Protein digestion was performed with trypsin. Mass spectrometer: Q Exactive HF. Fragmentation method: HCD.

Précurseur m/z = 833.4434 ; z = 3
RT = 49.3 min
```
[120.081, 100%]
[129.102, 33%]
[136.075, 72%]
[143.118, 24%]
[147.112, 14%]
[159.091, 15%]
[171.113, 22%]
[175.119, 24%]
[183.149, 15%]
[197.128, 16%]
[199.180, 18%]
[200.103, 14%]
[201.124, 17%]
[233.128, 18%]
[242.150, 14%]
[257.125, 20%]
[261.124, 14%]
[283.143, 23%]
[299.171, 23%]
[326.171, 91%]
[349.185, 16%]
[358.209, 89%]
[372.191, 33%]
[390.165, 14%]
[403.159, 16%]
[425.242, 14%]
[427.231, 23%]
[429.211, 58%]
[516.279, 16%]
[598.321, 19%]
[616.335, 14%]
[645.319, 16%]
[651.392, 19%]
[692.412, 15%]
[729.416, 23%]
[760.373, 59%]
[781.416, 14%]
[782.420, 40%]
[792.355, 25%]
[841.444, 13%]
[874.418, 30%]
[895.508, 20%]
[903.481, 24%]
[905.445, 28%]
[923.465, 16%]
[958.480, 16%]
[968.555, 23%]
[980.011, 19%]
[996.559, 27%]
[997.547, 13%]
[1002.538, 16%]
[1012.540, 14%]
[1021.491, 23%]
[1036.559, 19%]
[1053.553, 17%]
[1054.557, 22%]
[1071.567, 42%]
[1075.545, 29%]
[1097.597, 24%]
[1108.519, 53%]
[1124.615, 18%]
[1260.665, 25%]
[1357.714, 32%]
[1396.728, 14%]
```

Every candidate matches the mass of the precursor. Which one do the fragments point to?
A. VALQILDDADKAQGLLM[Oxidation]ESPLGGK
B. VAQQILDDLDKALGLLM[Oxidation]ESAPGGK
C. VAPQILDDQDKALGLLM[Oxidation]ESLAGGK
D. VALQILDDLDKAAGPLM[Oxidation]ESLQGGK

B = VAQQILDDLDKALGLLM[Oxidation]ESAPGGK. Matches (b and y ions) = 3 for A, 13 for B, 2 for C and 3 for D.

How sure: very high
Peak annotations:
- 147.112: y1
- 358.209: y4
- 516.279: y6
- 645.319: y7
- 792.355: y8
- 905.445: y9
- 1075.545: y11
- 923.465: y18²⁺
- 980.011: y19²⁺
- 1036.559: y20²⁺
- 171.113: b2
- 299.171: b3
- 427.231: b4
- 129.102: y1-H2O
- 841.444: y9-CH4SO
- 143.118: a2
- 242.150: internal ALG